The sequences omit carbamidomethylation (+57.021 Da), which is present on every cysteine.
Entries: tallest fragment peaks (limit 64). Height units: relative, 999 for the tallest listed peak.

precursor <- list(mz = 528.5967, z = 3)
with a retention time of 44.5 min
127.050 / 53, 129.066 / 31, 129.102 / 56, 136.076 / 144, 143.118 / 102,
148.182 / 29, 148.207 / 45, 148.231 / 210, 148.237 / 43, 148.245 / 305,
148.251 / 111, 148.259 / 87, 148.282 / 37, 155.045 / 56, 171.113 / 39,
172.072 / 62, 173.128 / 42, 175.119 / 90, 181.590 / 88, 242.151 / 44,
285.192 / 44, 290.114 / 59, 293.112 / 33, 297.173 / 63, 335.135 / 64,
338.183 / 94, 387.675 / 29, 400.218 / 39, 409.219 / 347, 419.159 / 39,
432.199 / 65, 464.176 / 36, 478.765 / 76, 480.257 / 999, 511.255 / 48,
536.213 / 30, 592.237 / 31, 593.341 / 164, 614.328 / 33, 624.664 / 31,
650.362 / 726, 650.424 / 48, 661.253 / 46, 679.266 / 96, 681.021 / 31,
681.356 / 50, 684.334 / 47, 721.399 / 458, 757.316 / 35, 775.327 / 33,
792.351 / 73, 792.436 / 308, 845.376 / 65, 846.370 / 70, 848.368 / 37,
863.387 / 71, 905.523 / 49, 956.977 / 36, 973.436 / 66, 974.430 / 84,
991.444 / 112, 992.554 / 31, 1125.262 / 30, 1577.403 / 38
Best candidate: GNYEQSLAAGIAAYR - near certain, 99%
Modified residues: none
Elemental formula: C69H106N20O23
Precursor mass error: -3.6 ppm
Explained intensity: 71%
Bond coverage: 13 of 14
Order taken from the database: G1-N2
Interpreted peaks: 129.066 -> AG internal, 136.076 -> immonium Y, 143.118 -> GI-CO internal, 155.045 -> b2-NH3, 171.113 -> GI internal, 172.072 -> b2, 175.119 -> y1, 242.151 -> AGI internal, 293.112 -> YE internal, 297.173 -> y5++, 335.135 -> b3, 338.183 -> y2, 400.218 -> QSLA internal, 409.219 -> y3, 464.176 -> b4, 480.257 -> y4, 592.237 -> b5, 593.341 -> y5, 650.362 -> y6, 661.253 -> b6-H2O, 679.266 -> b6, 721.399 -> y7, 775.327 -> b7-NH3, 792.351 -> b7, 792.436 -> y8, 845.376 -> b8-H2O, 846.370 -> b8-NH3, 863.387 -> b8, 905.523 -> y9, 973.436 -> b10-H2O, 974.430 -> b10-NH3, 991.444 -> b10, 992.554 -> y10

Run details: Protease used: trypsin. MS used: Orbitrap Eclipse.